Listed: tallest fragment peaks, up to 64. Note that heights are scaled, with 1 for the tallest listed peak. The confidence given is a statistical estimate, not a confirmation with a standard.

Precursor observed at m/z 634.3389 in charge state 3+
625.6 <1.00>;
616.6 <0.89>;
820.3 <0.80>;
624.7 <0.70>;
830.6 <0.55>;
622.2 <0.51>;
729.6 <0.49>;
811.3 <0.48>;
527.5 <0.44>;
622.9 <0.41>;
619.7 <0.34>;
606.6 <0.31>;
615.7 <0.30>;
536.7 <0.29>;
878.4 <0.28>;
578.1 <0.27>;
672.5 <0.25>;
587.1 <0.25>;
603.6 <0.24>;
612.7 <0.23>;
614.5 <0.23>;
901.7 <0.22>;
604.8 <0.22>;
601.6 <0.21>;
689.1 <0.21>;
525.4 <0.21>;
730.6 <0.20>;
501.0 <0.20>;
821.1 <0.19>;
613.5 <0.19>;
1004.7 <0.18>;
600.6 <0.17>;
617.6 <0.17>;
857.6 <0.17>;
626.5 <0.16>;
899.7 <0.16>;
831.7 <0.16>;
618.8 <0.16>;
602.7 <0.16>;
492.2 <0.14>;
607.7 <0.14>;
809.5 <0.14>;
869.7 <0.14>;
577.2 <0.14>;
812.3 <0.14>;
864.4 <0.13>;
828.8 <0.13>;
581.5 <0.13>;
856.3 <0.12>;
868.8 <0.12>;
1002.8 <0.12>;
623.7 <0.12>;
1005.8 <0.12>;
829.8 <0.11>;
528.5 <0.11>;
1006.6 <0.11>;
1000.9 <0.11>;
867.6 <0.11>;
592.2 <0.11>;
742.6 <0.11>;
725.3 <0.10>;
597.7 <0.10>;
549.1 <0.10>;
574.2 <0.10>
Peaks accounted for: y5+ = 525.4, y6+ +F = 672.5, y7+ +G = 729.6, y8+ +T = 830.6, y9+ +A = 901.7, y10+ +T = 1002.8, y13++ +SAA = 616.6, y17++ = 820.3, b9+ = 899.7, b10++ +T = 501.0, b11++ +A = 536.7, b12++ +T = 587.1, b13++ +G = 615.7, b14++ +F = 689.1, b17++ +AAV = 809.5, b18++ +H = 878.4, b13-H2O++ = 606.6, y7+ M+1 = 730.6, y8+ M+1 = 831.7
Hits:
1) YVGRPPSAATATGFAAVHK - 99%
Modifications: none
Calculated mass: 1899.9955 Da
Intensity explained: 39%
Neutral mass: 1899.995 Da
Residues whose order the peaks leave open: Y1-V2, G3-P6, S7-A9, A15-V17

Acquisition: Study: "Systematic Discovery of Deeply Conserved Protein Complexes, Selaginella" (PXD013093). Source organism: Selaginella moellendorffii. Sample details: run type: fraction series; material: green tissue; extract: native protein extract, size exclusion chromatography; fraction: SEC fraction 23. Digestion of the proteins employed trypsin. The data come from Orbitrap Fusion Lumos. The fragment scans are low resolution (about ±0.5 m/z).